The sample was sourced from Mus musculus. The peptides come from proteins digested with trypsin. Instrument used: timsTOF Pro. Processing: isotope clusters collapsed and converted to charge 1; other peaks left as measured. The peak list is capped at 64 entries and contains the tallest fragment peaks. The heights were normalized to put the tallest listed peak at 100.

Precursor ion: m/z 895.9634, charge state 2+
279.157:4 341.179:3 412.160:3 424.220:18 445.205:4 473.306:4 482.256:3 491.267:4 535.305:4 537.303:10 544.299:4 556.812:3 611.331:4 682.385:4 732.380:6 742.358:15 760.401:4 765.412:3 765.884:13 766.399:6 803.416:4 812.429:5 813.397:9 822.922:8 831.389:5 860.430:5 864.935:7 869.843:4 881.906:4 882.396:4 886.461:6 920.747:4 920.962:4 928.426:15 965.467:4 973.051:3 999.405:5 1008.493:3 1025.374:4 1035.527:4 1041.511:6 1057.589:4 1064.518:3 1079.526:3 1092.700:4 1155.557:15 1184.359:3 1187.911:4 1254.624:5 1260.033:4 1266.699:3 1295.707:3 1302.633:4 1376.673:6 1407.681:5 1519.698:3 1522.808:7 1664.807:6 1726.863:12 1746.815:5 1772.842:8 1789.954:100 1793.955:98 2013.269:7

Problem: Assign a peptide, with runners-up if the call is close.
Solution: FLYIVNLDAPFEGHR
Probability: 99%

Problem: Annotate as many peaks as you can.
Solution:
742.358 y6
813.397 y7
928.426 y8
1041.511 y9
1155.557 y10
1254.624 y11
765.884 y13^2
424.220 b3
537.303 b4

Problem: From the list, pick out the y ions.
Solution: y6, y7, y8, y9, y10, y11 and y13.

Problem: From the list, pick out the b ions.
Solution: b3 and b4.